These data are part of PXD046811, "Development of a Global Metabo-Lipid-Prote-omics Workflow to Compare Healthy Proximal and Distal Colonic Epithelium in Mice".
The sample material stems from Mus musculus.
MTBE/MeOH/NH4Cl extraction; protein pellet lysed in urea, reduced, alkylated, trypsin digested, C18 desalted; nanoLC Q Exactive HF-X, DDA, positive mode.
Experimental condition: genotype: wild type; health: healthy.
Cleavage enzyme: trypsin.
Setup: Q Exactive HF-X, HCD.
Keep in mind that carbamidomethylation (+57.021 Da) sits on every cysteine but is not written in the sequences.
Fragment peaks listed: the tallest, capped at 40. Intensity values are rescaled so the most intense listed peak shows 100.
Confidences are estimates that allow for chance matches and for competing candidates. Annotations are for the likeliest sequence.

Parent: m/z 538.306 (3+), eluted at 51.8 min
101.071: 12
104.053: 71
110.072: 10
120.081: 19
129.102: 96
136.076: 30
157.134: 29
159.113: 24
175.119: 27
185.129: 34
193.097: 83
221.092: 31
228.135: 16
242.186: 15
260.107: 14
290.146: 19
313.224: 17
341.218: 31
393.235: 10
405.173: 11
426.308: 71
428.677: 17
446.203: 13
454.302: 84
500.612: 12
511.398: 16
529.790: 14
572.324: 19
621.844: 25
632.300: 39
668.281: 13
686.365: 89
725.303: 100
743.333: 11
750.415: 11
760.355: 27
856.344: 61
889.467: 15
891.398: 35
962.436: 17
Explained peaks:
175.12: y1
621.84: y10++
686.37: y11++
750.42: y12++
500.61: y12+++
242.19: b2
101.07: imm(Q)
Possible identities:
* LKEVVLQVDEERR: very likely
PTMs: none | Chemical formula: C69H121N21O23 | Monoisotopic mass: 1611.8944 Da | Bonds covered: 4 of 12 | Source protein: Myosin-14 (Myh14, Q6URW6) | Location: 1872-1884 | Order not fixed by the main ion series: V4-R12